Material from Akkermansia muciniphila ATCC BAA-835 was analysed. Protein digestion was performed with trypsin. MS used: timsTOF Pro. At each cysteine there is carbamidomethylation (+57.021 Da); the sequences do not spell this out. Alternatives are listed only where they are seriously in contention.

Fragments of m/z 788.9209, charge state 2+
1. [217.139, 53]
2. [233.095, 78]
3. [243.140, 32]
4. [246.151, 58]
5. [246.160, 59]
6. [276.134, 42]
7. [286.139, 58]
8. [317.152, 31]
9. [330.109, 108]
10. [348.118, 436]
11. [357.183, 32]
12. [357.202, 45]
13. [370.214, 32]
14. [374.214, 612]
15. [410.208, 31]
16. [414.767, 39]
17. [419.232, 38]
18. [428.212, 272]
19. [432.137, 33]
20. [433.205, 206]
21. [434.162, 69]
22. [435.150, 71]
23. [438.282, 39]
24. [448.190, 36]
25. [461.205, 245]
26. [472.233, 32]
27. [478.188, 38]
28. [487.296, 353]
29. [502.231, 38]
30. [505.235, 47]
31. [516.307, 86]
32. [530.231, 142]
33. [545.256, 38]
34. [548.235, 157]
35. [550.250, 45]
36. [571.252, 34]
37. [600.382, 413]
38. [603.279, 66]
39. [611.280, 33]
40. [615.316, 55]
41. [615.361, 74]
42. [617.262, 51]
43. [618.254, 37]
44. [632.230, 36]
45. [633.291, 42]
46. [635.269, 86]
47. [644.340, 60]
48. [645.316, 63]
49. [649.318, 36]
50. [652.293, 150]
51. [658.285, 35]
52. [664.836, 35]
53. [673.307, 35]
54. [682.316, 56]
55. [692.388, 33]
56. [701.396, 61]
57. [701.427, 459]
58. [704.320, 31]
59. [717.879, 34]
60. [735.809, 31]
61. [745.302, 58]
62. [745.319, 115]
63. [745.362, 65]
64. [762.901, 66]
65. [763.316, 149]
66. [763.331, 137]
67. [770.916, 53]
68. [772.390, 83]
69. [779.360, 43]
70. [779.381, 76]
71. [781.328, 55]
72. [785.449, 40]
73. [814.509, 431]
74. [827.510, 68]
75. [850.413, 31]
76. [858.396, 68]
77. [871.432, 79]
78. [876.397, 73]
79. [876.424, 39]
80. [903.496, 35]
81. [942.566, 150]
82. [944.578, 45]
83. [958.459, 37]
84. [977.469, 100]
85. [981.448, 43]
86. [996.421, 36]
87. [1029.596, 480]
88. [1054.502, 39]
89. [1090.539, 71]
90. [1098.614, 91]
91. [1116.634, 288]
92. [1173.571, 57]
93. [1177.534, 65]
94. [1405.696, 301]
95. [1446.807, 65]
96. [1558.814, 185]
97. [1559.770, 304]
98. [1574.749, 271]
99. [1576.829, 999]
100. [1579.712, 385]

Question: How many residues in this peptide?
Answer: Its length is 14 residues.

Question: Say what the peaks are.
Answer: 233.10: b2 | 246.16: y2 | 330.11: b3-H2O | 348.12: b3 | 357.18: y3-NH3 | 374.21: y3 | 461.21: b4 | 487.30: y4 | 530.23: b5-H2O | 548.24: b5 | 600.38: y5 | 615.36: y11 2+ | 617.26: b6-H2O | 635.27: b6 | 701.43: y6 | 745.32: b7-H2O | 763.33: b7 | 814.51: y7 | 858.40: b8-H2O | 876.42: b8 | 942.57: y8 | 977.47: b9 | 1029.60: y9 | 1090.54: b10 | 1098.61: y10-H2O | 1116.63: y10 | 1576.83: prec

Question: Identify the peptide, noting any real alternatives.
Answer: {"MTDLSSQLTLIQAR": "high, 99%"}

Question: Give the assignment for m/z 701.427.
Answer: m/z 701.427 is y6: the last 6 residues (TLIQAR), charge 1+.

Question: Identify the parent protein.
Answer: Exodeoxyribonuclease 7 large subunit (xseA, B2UMI1), residues 387 to 400.

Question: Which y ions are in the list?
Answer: y2, y3, y4, y5, y6, y7, y8, y9, y10 and y11.